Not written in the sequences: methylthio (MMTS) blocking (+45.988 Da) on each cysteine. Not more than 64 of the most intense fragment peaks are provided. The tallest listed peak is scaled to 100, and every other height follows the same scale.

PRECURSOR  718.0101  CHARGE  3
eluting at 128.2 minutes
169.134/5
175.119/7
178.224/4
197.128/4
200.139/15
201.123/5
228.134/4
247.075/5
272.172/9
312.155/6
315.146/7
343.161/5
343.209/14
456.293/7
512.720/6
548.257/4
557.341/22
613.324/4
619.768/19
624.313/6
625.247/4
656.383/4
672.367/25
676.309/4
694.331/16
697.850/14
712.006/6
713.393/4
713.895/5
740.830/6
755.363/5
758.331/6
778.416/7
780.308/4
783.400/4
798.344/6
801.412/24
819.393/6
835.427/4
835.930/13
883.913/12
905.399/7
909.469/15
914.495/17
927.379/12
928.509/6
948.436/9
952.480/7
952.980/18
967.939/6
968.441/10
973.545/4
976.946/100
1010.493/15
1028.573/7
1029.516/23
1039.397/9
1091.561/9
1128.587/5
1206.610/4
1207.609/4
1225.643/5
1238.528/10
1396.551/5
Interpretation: AKGEEQDFPVDLEDTIAPR + a sodium ion in place of a proton (+21.982 Da) (site open)
Match probability: 90%
Peak labels: y1 +R (175.12) | y2 +P (272.17) | y3 +A (343.21) | y4 +I (456.29) | y5 +T (557.34) | y6 +D (672.37) | y7 +E (801.41) | y8 +L (914.50) | y9 +D (1029.52) | y10 +V (1128.59) | y11 +P (1225.64) | y11^2 (613.32) | y13^2 +D[Cation:Na]F (755.36) | y14^2 +Q (819.39) | y15^2 +E (883.91) | y16^2 +E (948.44) | y17^2 +G (976.95) | y18^3 +K (694.33) | b2 +AK (200.14) | b7 (780.31) | b8 +F (927.38) | b9^2 +P (512.72) | b11 +VD (1238.53) | b11^2 (619.77) | b12^2 +L (676.31) | b13^2 +E (740.83) | b14^2 +D (798.34) | y7-H2O (783.40) | y17-H2O^2 (967.94) | y17-NH3^2 (968.44) | precursor-H2O^3 (712.01) | int PV-CO (169.13) | int PV (197.13) | int PVD (312.16)

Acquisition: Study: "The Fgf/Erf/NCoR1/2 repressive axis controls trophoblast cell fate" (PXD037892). The material is from Mus musculus. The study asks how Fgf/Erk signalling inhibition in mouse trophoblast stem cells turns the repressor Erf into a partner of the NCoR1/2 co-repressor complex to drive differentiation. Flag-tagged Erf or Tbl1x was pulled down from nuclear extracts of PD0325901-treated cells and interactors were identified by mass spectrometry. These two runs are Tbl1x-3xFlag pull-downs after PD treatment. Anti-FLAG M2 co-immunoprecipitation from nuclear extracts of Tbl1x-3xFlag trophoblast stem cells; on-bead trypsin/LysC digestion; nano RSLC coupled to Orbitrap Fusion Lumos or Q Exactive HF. Experimental condition: strain: TSGFP trophoblast stem cell line; material: trophoblast stem cells; genotype: Tbl1x-3xFlag overexpression; treatment: PD0325901; dose: 3 µM; extract: anti-FLAG co-immunoprecipitation of nuclear extract, on-bead digest; method: Orbitrap Fusion Lumos. The protease here was trypsin. Precursors were fragmented using HCD.